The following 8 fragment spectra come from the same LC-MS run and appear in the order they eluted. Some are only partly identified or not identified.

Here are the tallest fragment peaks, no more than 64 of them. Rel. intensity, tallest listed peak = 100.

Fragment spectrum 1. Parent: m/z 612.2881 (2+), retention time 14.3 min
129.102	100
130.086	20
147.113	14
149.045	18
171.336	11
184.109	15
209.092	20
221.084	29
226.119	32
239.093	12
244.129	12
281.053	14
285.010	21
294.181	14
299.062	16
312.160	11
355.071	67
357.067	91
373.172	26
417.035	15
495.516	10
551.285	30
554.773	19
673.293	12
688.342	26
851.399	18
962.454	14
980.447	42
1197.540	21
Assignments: 129.102 y(1)-H2O | 980.447 y(7) | 226.119 b(2)-H2O | 551.285 y(4) | 688.342 y(5) | 373.172 b(3) | 130.086 y(1)-NH3 | 554.773 y(8)++ | 851.399 y(6) | 294.181 y(2) | 147.113 y(1) | 244.129 b(2) | 673.293 b(5)
First choice: DKEYHEQFK (99%)
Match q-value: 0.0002

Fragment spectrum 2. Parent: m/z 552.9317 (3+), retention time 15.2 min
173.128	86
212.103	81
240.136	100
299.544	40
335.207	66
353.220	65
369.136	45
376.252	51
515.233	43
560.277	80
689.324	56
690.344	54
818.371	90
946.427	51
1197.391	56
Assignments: 240.136 b(2)-H2O | 818.371 y(6) | 212.103 PN internal | 560.277 y(4) | 353.220 b(3)-H2O | 689.324 y(5) | 946.427 y(7)
First choice: EKLPNEQEEEQQR (90%)
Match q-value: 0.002

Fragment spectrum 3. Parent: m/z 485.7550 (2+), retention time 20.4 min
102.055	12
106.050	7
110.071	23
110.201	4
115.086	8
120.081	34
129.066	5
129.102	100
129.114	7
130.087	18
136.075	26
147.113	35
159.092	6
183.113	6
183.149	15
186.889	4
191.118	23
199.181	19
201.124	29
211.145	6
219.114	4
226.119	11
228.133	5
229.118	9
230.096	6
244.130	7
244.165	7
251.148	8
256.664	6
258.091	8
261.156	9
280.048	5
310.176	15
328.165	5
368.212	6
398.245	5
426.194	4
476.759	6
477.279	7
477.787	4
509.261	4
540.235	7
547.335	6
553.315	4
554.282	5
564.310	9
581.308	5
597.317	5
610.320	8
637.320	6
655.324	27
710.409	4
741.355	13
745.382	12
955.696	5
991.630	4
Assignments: no ion series assigned
First choice: none found

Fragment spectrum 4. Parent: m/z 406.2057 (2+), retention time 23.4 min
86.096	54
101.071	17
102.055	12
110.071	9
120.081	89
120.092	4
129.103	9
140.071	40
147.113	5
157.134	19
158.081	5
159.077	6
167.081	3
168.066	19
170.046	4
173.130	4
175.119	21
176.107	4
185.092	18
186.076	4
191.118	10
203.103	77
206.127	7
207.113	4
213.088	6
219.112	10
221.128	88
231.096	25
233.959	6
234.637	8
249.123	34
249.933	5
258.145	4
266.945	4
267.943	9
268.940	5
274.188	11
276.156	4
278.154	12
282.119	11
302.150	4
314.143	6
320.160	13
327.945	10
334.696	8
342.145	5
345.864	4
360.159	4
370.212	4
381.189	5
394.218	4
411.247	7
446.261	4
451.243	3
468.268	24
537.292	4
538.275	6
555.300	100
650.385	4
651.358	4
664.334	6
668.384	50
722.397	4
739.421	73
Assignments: 120.081 F immonium | 102.055 E immonium | 129.103 y(1)-H2O | 664.334 y(6) | 147.113 y(1) | 446.261 y(4) | 258.145 y(2)-H2O | 207.113 a(2) | 276.156 y(2)
First choice: FSMAVEK (65%)
Likely interfering peptide: TETFAISGHVR, 3+, precursor 406.55. Ions: 175.119 y(1) | 231.096 b(2) | 274.188 y(2) | 411.247 y(3) | 468.268 y(4) | 555.300 y(5) | 668.384 y(6) | 739.421 y(7)

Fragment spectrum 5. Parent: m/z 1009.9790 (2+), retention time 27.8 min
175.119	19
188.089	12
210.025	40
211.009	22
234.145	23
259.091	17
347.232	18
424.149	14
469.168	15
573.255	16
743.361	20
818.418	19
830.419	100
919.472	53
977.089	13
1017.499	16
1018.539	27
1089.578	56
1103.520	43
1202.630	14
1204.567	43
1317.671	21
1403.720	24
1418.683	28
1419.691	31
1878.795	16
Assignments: 1089.578 y(10) | 919.472 y(8) | 1018.539 y(9) | 1403.720 y(13) | 234.145 y(2) | 818.418 y(7) | 347.232 y(3) | 259.091 b(2) | 469.168 b(4)-H2O
First choice: EENNESNIAVTEENVISK (90%)
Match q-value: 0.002

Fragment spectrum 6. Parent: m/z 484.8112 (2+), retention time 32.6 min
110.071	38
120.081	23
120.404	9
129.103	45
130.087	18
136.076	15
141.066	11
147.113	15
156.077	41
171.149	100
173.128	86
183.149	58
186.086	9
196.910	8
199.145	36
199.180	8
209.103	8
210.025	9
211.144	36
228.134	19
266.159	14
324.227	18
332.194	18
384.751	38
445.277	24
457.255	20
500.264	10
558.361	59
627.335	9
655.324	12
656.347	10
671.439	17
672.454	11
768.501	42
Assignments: 173.128 a(2) | 558.361 y(5) | 129.103 y(1)-H2O | 768.501 y(7) | 384.751 y(7)++ | 445.277 y(4) | 130.087 y(1)-NH3 | 332.194 y(3) | 324.227 IPI internal | 671.439 y(6) | 147.113 y(1)
First choice: SIPIIIGQK (98%)
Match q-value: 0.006

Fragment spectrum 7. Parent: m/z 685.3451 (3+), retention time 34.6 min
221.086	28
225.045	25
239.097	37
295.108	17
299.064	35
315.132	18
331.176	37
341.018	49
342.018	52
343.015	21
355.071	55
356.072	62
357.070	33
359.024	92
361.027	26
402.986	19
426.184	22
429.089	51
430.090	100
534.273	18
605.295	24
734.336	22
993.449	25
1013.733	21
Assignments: no ion series assigned
First choice: unknown

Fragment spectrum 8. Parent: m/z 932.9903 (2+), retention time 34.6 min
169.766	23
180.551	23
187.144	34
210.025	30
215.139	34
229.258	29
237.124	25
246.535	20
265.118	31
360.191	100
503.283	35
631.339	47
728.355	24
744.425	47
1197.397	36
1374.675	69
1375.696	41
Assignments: 360.191 b(3)-H2O | 1374.675 y(12) | 631.339 y(5) | 744.425 y(6) | 503.283 y(4) | 215.139 b(2) | 187.144 a(2) | 265.118 TY internal | 237.124 TY-CO internal
First choice: ITYLSNDNSIIQNELK (90%)
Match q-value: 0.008

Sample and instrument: The peptides result from digestion with trypsin. These are HCD spectra.